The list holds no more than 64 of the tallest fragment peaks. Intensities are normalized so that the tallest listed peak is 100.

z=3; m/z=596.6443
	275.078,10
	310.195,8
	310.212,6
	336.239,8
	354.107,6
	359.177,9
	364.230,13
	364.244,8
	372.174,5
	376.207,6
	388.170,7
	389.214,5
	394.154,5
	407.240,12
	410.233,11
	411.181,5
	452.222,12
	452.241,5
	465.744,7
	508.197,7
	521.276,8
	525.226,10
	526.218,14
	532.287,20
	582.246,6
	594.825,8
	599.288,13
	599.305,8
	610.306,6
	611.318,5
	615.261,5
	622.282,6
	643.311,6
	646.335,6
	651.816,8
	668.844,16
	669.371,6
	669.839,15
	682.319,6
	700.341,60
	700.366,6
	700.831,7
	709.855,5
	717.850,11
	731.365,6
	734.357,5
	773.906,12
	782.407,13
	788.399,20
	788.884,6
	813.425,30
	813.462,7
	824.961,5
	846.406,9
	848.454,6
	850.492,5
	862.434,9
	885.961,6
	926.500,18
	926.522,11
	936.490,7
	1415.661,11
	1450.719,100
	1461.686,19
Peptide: [Gln->pyro-Glu]-QLLNC[Carbamidomethyl]LHIITFYNR
Estimated confidence: 0.99
Molecular formula: C82H126N22O21S
Error: -4.4 ppm
Cleavages seen: 8 of 13
Measured neutral mass: 1786.911 Da
Fragment matches: 1450.719 y11, 700.341 y5, 813.425 y6, 532.287 y8 2+, 926.500 y7, 668.844 b11 2+, 782.407 y12 2+, 599.288 y4, 452.222 y3, 773.906 y12-NH3 2+, 275.078 int. NC[Carbamidomethyl], 862.434 b7, 310.212 a3, 682.319 y5-H2O, 411.181 int. C[Carbamidomethyl]LH

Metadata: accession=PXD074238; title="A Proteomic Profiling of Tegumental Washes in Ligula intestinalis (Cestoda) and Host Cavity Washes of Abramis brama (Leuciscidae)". Washes in PBS with protease inhibitors; SDS lysis, TCEP reduction, chloroacetamide alkylation, S-Trap trypsin digestion; nano-LC on Aurora C18 column, 70-min gradient; timsTOF Pro positive-mode DDA-PASEF. Sample details: extract: PBS wash with protease inhibitors. The peptides come from proteins digested with trypsin. Instrument used: timsTOF Pro.